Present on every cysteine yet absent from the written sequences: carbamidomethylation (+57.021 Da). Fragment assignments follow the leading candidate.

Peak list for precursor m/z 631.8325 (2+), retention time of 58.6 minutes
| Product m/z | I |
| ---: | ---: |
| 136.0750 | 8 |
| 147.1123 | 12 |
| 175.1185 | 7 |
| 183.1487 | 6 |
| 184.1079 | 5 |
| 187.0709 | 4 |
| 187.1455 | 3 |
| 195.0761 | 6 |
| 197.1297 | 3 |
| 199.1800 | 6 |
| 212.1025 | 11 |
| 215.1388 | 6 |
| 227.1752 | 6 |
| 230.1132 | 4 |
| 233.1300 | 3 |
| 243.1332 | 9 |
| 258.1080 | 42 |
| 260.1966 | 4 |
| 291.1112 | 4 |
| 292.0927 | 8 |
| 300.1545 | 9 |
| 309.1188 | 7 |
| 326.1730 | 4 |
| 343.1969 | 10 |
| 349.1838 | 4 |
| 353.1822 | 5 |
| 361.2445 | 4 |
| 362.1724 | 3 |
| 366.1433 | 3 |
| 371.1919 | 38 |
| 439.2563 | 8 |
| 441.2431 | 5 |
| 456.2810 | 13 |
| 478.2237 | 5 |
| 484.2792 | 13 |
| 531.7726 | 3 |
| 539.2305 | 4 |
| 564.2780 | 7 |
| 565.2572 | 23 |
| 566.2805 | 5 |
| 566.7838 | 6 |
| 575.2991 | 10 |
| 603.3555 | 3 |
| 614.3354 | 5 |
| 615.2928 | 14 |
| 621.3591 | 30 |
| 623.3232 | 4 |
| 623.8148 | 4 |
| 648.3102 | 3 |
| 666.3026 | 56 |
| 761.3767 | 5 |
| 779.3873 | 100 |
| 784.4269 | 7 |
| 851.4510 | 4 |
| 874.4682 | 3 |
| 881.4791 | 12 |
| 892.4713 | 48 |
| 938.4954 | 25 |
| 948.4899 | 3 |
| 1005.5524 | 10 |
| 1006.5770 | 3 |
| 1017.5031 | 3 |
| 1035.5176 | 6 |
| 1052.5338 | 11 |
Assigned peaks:
y1 +R 175.1185
y3 +SS 349.1838
y4 +E 478.2237
y5 +S 565.2572
y6 +T 666.3026
y7 +L 779.3873
y8 +I 892.4713
y9 +L 1005.5524
b3 +AGE 258.1080
b4 +L 371.1919
b5 +I 484.2792
y7-H2O 761.3767
y8-H2O 874.4682
b4-H2O 353.1822
a3 230.1132
a4 343.1969
a5 456.2810
precursor-NH3++ 623.3232
int. GE 187.0709
int. LT-CO 187.1455
int. LT-H2O 197.1297
int. LI-CO 199.1800
int. LT 215.1388
int. LI 227.1752
int. EL 243.1332
int. GEL 300.1545
Rank 1: AGELILTSESSR (secure, 99%)
Molecular formula: C52H91N15O21
Theoretical neutral mass: 1261.6514 Da
Precursor mass error: -0.8 ppm
Explained intensity: 62%
Bond coverage: 8 of 11
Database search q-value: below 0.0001
Neutral mass: 1261.650 Da
Order not shown by the fragments: A1-E3
Looks chimeric with: NPNGPYPYTLK [z=2] - y1 147.1123, b2 212.1025, y2 260.1966, y3 361.2445, y5 621.3591, y6 784.4269, y7 881.4791, y8 938.4954, y9 1052.5338

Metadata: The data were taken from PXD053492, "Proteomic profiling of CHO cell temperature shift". The material is from Cricetulus griseus. Recorded for this sample: strain: CHO-K1 (monoclonal antibody producing); material: cells; medium: SFM-II; treatment: temperature shift to 31 °C. The digestion used trypsin. Peptides were fragmented with HCD and the spectra were recorded on Orbitrap Eclipse.